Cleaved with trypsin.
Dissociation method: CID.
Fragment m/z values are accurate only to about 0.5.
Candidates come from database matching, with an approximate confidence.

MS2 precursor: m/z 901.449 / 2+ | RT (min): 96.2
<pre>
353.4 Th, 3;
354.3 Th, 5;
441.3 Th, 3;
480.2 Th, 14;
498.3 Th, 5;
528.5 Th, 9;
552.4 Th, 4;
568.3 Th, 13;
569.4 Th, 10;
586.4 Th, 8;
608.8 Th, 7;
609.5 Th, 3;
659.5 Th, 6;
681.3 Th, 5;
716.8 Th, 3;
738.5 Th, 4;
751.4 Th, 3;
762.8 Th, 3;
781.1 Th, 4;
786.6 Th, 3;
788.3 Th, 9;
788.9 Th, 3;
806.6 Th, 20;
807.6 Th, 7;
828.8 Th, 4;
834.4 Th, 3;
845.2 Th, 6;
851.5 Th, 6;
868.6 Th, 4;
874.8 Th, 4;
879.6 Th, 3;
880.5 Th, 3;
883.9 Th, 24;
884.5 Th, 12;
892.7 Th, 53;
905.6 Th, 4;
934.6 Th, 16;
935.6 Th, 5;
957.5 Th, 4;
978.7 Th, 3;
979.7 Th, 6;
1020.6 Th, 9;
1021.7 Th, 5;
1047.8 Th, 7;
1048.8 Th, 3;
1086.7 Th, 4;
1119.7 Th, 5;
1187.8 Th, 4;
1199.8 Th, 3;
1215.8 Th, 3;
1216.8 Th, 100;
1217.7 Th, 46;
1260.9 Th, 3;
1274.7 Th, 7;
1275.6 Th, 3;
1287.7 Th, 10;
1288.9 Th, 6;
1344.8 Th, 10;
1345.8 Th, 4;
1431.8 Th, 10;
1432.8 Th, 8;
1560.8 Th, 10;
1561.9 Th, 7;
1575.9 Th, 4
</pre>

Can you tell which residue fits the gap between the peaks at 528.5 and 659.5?
A gap of 131.0 fits methionine (M), residue mass 131.0.

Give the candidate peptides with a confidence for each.
1. QIESGAPVDVFMSANTK[Label:13C(6)15N(2)] | confident

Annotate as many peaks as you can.
528.5 y5+; 659.5 y6+; 806.6 y7+; 905.6 y8+; 1020.6 y9+; 1119.7 y10+; 1216.8 y11+; 1287.7 y12+; 1344.8 y13+; 1431.8 y14+; 1560.8 y15+; 781.1 y15++; 586.4 b6+; 1274.7 b12+; 1432.8 b14+; 1199.8 y11-NH3+; 354.3 b3-NH3+; 498.3 b5-NH3+; 568.3 b6-H2O+; 879.6 b9-H2O+; 978.7 b10-H2O+; 979.7 b10-NH3+; 892.7 precursor-H2O++; 807.6 y7+ 13C; 1021.7 y9+ 13C; 1217.7 y11+ 13C; 1275.6 b12+ 13C; 1288.9 y12+ 13C; 1345.8 y13+ 13C; 1561.9 y15+ 13C